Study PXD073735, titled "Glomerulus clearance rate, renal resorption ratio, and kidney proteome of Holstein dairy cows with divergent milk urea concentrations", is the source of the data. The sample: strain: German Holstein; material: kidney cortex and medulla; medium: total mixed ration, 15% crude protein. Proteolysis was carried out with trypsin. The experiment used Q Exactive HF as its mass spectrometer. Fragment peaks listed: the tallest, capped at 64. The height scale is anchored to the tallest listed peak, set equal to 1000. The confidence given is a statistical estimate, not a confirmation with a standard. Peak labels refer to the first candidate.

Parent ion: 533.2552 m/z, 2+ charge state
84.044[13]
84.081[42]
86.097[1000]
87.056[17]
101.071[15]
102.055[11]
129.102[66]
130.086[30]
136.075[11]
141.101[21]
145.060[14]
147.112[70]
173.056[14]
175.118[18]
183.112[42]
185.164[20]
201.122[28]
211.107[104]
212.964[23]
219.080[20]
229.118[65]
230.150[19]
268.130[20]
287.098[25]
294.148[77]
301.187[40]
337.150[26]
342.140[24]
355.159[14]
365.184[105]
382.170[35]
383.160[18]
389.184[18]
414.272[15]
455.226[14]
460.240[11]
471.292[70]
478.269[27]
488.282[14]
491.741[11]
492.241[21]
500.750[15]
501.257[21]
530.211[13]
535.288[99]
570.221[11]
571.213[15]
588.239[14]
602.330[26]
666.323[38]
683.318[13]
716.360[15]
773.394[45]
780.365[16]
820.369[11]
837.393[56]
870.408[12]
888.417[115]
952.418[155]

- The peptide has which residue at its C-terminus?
  Lysine, i.e. K.

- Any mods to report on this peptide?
  Yes. Mods: deamidation on N2 and oxidation on M9.

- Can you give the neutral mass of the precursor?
  Evaluating 2 × (m/z − 1.00728) gives 1064.496 Da.

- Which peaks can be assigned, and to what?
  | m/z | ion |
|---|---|
| 86.097 | imm. L/I |
| 952.418 | y9 |
| 888.417 | y9-CH4SO |
| 365.184 | y3 |
| 211.107 | b2-H2O |
| 535.288 | y5 |
| 294.148 | y2 |
| 471.292 | y5-CH4SO |
| 147.112 | y1 |
| 129.102 | y1-H2O |
| 229.118 | b2 |
| 837.393 | y8 |
| 773.394 | y8-CH4SO |
| 84.081 | imm. K-NH3 |
| 301.187 | y3-CH4SO |
| 666.323 | y6 |
| 382.170 | b4-H2O |
| 130.086 | y1-NH3 |
| 201.122 | a2 |
| 478.269 | y4 |
| 602.330 | y6-CH4SO |
| 287.098 | N(+0.98)GN internal |
| 501.257 | prec-CH4SO++ |
| 268.130 | b3-H2O |
| 219.080 | AM(+15.99) internal |
| 230.150 | y2-CH4SO |
| 383.160 | b4-NH3 |
| 389.184 | GLAM(+15.99) internal |
| 87.056 | imm. N |
| 780.365 | y7 |
| 571.213 | b6-NH3 |
| 414.272 | y4-CH4SO |
| 173.056 | N(+0.98)G internal |
| 588.239 | b6 |
| 145.060 | N(+0.98)G-CO internal |
| 683.318 | b7-H2O |
| 820.369 | y8-NH3 |

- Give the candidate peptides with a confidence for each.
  {"IN(+0.98)GNMGLAM(+15.99)K": 0.99}

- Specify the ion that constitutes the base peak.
  The ion at m/z 86.097 is imm. L/I, corresponding to the immonium ion of leucine or isoleucine.

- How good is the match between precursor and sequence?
  Taking 533.2570 as the calculated m/z, the error equals -3.4 ppm.